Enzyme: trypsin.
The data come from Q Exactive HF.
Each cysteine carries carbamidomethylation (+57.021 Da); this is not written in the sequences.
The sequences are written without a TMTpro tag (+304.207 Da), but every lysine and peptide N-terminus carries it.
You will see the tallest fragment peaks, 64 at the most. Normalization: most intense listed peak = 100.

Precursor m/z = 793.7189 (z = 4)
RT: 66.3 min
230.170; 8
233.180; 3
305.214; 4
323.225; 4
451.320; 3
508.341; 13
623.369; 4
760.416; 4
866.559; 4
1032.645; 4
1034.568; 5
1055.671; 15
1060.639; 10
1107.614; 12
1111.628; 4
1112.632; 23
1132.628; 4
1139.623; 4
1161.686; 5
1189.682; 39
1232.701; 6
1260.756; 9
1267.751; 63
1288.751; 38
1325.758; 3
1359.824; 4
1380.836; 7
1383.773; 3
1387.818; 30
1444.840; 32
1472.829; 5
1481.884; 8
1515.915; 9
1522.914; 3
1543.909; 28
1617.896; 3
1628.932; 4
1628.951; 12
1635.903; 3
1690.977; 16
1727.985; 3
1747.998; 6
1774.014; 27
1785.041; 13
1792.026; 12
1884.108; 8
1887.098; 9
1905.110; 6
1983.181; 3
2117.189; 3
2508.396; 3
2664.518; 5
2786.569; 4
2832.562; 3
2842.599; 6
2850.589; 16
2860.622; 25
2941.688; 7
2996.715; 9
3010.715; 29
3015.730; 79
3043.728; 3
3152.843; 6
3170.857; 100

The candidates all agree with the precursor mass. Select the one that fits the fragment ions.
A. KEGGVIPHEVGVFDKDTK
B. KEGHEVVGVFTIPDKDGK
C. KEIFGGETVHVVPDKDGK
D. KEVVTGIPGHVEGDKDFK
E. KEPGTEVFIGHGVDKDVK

Best fit: B

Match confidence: almost certain, 99%
Peak identities: 305.214 -> tag ion; 451.320 -> y1; 508.341 -> y2; 623.369 -> y3; 760.416 -> int(PDKD); 866.559 -> b2; 1032.645 -> a4; 1055.671 -> y4; 1060.639 -> b4; 1161.686 -> a5; 1189.682 -> b5; 1260.756 -> a6; 1267.751 -> y6; 1288.751 -> b6; 1359.824 -> a7; 1380.836 -> y7; 1387.818 -> b7; 1444.840 -> b8; 1481.884 -> y8; 1515.915 -> a9; 1543.909 -> b9; 1628.951 -> y9; 1690.977 -> b10; 1774.014 -> b11-H2O; 1785.041 -> y11; 1792.026 -> b11; 1884.108 -> y12; 1887.098 -> b12-H2O; 1905.110 -> b12; 1983.181 -> y13; 2117.189 -> b14; 2664.518 -> b16